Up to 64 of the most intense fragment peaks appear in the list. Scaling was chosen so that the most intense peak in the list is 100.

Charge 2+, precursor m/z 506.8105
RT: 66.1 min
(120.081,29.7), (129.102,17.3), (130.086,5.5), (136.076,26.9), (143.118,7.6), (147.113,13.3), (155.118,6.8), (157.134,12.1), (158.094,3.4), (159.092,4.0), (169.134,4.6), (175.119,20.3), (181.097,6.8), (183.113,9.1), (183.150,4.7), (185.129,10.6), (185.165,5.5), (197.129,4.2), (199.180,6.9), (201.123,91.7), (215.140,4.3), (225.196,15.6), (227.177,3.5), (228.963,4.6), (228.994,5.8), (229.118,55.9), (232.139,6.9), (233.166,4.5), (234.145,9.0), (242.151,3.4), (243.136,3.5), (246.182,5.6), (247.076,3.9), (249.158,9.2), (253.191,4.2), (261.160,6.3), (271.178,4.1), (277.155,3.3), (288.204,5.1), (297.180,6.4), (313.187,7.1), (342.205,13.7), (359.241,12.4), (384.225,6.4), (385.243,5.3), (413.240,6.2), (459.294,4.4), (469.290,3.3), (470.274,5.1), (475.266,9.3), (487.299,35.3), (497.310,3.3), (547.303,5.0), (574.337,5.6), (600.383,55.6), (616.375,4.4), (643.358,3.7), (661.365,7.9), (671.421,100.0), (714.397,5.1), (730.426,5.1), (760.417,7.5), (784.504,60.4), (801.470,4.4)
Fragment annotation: 157.134 -> int LA-CO | 158.094 -> y1-NH3 | 175.119 -> y1 | 185.129 -> int LA | 199.180 -> int LL-CO | 201.123 -> a2 | 227.177 -> int LL | 229.118 -> b2 | 242.151 -> int IQ | 271.178 -> y2-NH3 | 288.204 -> y2 | 313.187 -> int AIQ | 342.205 -> b3 | 359.241 -> y3 | 384.225 -> int AIQA | 385.243 -> a4 | 413.240 -> b4 | 469.290 -> y4-H2O | 470.274 -> y4-NH3 | 487.299 -> y4 | 600.383 -> y5 | 671.421 -> y6 | 784.504 -> y7
Leading candidate: DLLAIQAIR
Chance of being right: 99%
Runners-up: none
Modified residues: none
Chemical formula: C45H81N13O13
Mass error: -1.2 ppm
Intensity explained: 63%
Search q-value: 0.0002
Measured neutral mass: 1011.606 Da

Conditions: Sample details: organism: Metallosphaera javensis; material: whole cells; treatment: none (host monoculture). Protease used: trypsin. Mass spectrometer: Orbitrap Exploris 480. Fragmentation method: HCD.